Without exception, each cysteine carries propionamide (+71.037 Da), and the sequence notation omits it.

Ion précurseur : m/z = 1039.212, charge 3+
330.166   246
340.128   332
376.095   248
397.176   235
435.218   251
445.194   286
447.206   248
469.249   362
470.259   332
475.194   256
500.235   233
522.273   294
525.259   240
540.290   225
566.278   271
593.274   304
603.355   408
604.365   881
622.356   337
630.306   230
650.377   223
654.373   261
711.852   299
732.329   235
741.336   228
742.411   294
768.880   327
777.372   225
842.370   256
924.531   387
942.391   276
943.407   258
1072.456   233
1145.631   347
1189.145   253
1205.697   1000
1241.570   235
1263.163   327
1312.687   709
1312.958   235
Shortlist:
1. FGLCTFSDVAQLSLEDLPALGITLAGHQK (90%)
Elemental formula: C140H223N35O43S
Theoretical neutral mass: 3114.6060 Da
Matched intensity: 33%
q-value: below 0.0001
Protein's organism: Homo sapiens
Measured neutral mass: 3114.614 Da
Residues the ladder does not order: F1-C4, F6-D8, V9-L17, P18-L20, G21-L24, G26-K29
Assignments: [(469.249, "y4+"), (540.290, "y5+"), (924.531, "y9+"), (1205.697, "y12+"), (603.355, "y12++"), (1312.687, "y25++"), (593.274, "b5+"), (942.391, "b8+"), (330.166, "int. SLE"), (445.194, "int. SLED")]

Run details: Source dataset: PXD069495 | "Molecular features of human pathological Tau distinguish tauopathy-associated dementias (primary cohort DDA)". The sample was sourced from Homo sapiens. Sample conditions: material: cerebral cortex; clinical group: chronic traumatic encephalopathy; extract: sarkosyl-insoluble fraction. The digesting enzyme was trypsin. The mass spectrometer used for acquisition was timsTOF Pro.